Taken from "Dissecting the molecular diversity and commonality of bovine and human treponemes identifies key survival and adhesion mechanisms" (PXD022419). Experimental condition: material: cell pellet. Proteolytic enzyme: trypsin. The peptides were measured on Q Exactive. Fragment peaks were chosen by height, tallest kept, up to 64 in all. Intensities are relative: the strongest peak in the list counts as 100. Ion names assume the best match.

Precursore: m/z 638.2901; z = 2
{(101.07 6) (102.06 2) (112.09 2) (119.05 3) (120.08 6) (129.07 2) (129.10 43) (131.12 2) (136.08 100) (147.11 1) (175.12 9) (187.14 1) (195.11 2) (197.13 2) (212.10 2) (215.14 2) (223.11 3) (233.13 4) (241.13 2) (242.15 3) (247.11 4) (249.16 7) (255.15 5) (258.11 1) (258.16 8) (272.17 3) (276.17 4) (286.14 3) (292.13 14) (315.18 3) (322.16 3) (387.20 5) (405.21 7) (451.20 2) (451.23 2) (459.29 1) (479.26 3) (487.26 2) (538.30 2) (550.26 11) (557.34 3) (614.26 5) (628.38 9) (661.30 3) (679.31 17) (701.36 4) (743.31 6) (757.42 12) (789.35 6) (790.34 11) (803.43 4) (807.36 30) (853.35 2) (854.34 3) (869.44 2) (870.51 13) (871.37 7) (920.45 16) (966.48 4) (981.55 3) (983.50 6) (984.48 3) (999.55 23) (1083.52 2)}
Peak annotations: {"y1 +R": 175.12, "y2 +M[+15.9949]": 322.16, "y3 +E": 451.20, "y4 +Y": 614.26, "y5 +E": 743.31, "b2 +GA": 129.07, "b3 +Y": 292.13, "b4 +L": 405.21, "y2-CH4SO": 258.16, "y4-CH4SO": 550.26, "y5-CH4SO": 679.31, "y6-H2O": 853.35, "y6-NH3": 854.34, "y7-CH4SO": 920.45, "y8-CH4SO": 1083.52, "b4-H2O": 387.20, "b7-H2O": 807.36, "a2": 101.07, "LQ internal": 242.15, "QE internal": 258.11, "Imm-E": 102.06, "Imm-R-NH3": 112.09, "Imm-Y": 136.08}
Top candidate: GAYLQEYEM[+15.9949]R
Reliability: 99%
Alternatives: n/a
Elemental formula: C55H82N14O19S | Theoretical neutral mass: 1274.5601 Da | Bond coverage: 8 of 9 | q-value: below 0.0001 | Stretches of unproven order: G1-A2
Probably mixed in: FKEIEAATLPR, 2+, precursor 637.86. Ions: y2 272.17, b2 276.17, y5 557.34, y6 628.38, y7 757.42, y8 870.51, y9 999.55